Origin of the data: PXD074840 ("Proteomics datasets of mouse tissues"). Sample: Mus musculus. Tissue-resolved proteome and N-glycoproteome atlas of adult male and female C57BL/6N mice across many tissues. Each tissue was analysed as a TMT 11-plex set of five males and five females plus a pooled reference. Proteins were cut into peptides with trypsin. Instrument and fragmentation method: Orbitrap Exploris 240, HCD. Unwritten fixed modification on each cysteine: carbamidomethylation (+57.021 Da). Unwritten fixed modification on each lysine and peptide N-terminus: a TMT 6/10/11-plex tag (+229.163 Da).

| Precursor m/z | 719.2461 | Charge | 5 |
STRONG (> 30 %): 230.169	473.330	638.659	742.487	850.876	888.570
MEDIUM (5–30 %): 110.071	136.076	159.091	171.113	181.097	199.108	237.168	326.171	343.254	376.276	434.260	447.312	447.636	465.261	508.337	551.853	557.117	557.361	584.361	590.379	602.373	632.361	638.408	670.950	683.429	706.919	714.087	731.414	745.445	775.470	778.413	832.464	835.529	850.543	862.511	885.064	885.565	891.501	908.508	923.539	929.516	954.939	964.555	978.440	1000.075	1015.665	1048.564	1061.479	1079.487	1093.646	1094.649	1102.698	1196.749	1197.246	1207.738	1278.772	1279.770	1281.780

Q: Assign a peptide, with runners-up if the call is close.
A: LKKPADITDVVKPIDLPTEEPK, near certain

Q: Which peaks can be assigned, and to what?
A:
- 171.113: int PT-CO
- 181.097: int PT-H2O
- 199.108: int PT
- 230.169: tag ion
- 237.168: y2^2+
- 326.171: int PID
- 343.254: b1
- 376.276: y1
- 447.636: b6^3+
- 465.261: y6^2+
- 473.330: y2
- 557.361: b9^3+
- 584.361: y3-H2O
- 590.379: b10^3+
- 602.373: y3
- 670.950: b6^2+
- 683.429: int KPID
- 731.414: y4
- 742.487: b12^3+
- 832.464: y5
- 835.529: b9^2+
- 850.876: b15^3+
- 885.064: b10^2+
- 885.565: b10^2+ M+1
- 888.570: b16^3+
- 929.516: y6
Looks chimeric with: GFPTIYFSPANKK (3+, m/z 719.76): b2 434.260, b4 632.361, b5 745.445, b6 908.508, y5 1015.665, y6 1102.698